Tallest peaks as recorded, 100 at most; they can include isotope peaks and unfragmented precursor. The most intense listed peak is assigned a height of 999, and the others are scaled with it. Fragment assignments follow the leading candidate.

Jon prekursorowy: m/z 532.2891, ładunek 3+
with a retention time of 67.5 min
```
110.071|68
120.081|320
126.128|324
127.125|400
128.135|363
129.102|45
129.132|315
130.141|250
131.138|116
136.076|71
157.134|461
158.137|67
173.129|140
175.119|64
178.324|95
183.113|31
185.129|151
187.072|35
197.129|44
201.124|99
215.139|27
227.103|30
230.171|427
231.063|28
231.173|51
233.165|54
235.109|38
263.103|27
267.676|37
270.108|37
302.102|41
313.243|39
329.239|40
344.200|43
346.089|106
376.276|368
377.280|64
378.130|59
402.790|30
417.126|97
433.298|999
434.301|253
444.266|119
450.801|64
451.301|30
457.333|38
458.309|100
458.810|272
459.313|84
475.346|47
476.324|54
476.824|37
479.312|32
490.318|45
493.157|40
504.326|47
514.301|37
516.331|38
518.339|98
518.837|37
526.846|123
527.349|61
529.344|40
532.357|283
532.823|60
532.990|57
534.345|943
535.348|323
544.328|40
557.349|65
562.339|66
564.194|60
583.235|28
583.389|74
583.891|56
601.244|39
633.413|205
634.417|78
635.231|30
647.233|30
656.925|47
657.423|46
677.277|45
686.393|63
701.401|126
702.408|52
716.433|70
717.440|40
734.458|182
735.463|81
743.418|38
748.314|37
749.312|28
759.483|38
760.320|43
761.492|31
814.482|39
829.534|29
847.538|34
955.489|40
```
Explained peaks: 433.298 [y2], 534.345 [y3], 157.134 [a2], 230.171 [intact tag], 127.125 [reporter ion], 376.276 [y1], 128.135 [reporter ion], 126.128 [reporter ion], 535.348 [y3 isotope], 120.081 [immonium F], 129.132 [reporter ion], 434.301 [y2 isotope], 130.141 [reporter ion], 633.413 [y4], 734.458 [y5], 185.129 [b2], 173.129 [int TV-CO], 131.138 [reporter ion], 346.089 [int DDD], 201.124 [int TV], 417.126 [int ADDD], 735.463 [y5 isotope], 634.417 [y4 isotope], 158.137 [a2 isotope], 377.280 [y1 isotope], 378.130 [int DDF], 231.173 [intact tag isotope], 197.129 [int LT-H2O], 493.157 [int DDDF], 601.244 [b6], 235.109 [int DF-CO], 516.331 [y3-H2O], 267.676 [y3++], 748.314 [b7], 187.072 [int AD], 847.538 [y6], 183.113 [int TV-H2O], 829.534 [y6-H2O], 749.312 [b7 isotope], 231.063 [int DD], 583.235 [b6-H2O], 215.139 [int LT], 263.103 [int DF]
Potential peptides:
1. ALADDDFLTVTGK[+229.1629] (very strong, 99%)
Chemical formula: C68[13C]4H116N15[15N]O24
Error: +0.1 ppm
Backbone bonds with an ion: 8 of 12
From protein: DNA replication licensing factor MCM4 (MCM4, P33991)
Residues the ladder does not order: A1-L2, A3-D6

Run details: Sample: Homo sapiens. Sample details: material: cultured cells. The digest was prepared with trypsin. Spectra were recorded on Orbitrap Fusion Lumos using HCD fragmentation.